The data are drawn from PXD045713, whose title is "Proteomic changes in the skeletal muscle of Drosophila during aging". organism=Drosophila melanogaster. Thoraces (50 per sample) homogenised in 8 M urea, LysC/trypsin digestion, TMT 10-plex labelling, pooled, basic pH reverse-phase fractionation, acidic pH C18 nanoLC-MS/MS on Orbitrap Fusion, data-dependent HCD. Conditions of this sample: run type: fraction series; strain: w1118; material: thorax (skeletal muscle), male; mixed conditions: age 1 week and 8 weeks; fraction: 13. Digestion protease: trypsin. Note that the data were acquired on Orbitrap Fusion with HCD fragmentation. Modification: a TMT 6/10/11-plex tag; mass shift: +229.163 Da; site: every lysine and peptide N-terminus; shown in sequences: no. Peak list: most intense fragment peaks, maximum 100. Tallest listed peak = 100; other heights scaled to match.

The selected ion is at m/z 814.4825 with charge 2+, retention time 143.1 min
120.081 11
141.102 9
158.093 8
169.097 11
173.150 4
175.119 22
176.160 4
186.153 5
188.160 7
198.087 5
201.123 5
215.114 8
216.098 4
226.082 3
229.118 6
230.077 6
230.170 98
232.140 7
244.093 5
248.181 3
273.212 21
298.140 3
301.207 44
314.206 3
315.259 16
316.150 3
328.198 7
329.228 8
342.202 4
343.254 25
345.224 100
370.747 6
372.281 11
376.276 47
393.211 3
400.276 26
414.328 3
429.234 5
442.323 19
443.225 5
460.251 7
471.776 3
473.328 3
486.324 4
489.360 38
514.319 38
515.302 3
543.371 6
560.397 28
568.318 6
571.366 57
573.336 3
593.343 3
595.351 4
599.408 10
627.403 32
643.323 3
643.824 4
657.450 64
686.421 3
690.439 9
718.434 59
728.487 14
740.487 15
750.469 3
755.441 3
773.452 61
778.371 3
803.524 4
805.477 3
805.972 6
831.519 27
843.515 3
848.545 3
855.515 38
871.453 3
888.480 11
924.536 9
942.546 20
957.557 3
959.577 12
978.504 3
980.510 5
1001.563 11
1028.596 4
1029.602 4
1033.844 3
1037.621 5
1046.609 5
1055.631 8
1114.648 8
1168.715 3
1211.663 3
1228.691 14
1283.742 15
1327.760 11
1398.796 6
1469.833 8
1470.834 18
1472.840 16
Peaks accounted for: [(158.093, "y1-17"), (175.119, "y1"), (201.123, "int(SL)"), (215.114, "y2-17"), (229.118, "int(LD)"), (230.170, "cleaved tag"), (232.140, "y2"), (273.212, "a1"), (298.140, "int(LDS-18)"), (301.207, "b1"), (314.206, "int(SLL)"), (316.150, "int(LDS)"), (328.198, "y3-17"), (342.202, "int(LLD)"), (345.224, "y3"), (372.281, "a2"), (400.276, "b2"), (429.234, "int(LLDS)"), (443.225, "y4-17"), (460.251, "y4"), (486.324, "a3"), (514.319, "b3"), (573.336, "y5"), (599.408, "a4"), (627.403, "b4"), (686.421, "y6"), (740.487, "b5"), (755.441, "y7-18"), (773.452, "y7"), (805.477, "prec-18^2"), (805.972, "prec-17^2"), (855.515, "b6"), (871.453, "y8-17"), (888.480, "y8"), (924.536, "b7-18"), (942.546, "b7"), (1001.563, "y9"), (1037.621, "b8-18"), (1055.631, "b8"), (1114.648, "y10"), (1168.715, "b9"), (1211.663, "y11-17"), (1228.691, "y11"), (1283.742, "b10"), (1327.760, "y12")]
Proposed peptide: AVNLLDSLLDLGR
Confidence: 99%
Modifications: only the fixed ones | Elemental formula: C69[13C]4H127N18[15N]O22 | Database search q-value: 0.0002 | Protein: Amino acid transporter (Eaat2, E1JHQ6) | Taxon: Drosophila melanogaster